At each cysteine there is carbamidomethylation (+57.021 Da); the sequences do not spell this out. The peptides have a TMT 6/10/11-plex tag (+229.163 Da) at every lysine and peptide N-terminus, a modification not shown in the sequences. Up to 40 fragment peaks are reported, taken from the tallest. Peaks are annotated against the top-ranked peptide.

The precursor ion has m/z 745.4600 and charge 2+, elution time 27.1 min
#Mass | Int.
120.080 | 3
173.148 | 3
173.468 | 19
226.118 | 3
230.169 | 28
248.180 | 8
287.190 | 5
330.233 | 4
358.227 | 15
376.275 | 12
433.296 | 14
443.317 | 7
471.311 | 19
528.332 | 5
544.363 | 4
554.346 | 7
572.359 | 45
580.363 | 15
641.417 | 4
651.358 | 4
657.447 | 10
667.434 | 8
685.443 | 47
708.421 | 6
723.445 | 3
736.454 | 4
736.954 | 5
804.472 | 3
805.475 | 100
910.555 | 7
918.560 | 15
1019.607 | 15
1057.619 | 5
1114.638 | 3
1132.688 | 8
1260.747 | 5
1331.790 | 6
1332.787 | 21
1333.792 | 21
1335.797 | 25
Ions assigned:
120.080,imm F
226.118,internal PQ
230.169,intact tag
287.190,b1
330.233,a2
358.227,b2
376.275,y1
433.296,y2
443.317,a3
471.311,b3
544.363,a4
554.346,b4-18
572.359,b4
580.363,y3
657.447,a5
667.434,b5-18
685.443,b5
708.421,y4
736.454,prec-18^2+
736.954,prec-18^2+ iso1
805.475,y5
910.555,b7
918.560,y6
1019.607,y7
1057.619,b8
1114.638,b9
1132.688,y8
Top candidate: GALTLPQFGK - 99%
Modified residues: only the fixed ones
Formula: C64[13C]8H118N14[15N]2O17
Calculated monoisotopic mass: 1488.9070 Da
Precursor error: -1.0 ppm
Bonds covered: 9 of 9
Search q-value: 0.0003
From protein: Dolichyl-phosphate-mannose--protein mannosyltransferase (CTHT_0059600, G0SET1)
Neutral mass: 1488.905 Da
Residues whose order the peaks leave open: none

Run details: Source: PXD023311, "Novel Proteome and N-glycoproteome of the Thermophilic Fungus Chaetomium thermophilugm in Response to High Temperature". Sample organism: Thermochaetoides thermophila. Recorded for this sample: strain: CGMCC 3.17990; material: mycelium; medium: CCM medium; time: 3 days growth; temperature: 30, 50 and 55 °C mixed in one TMT set; fraction: 11. The protease used was trypsin. Fragmentation was carried out by HCD, with Q Exactive Plus as the instrument.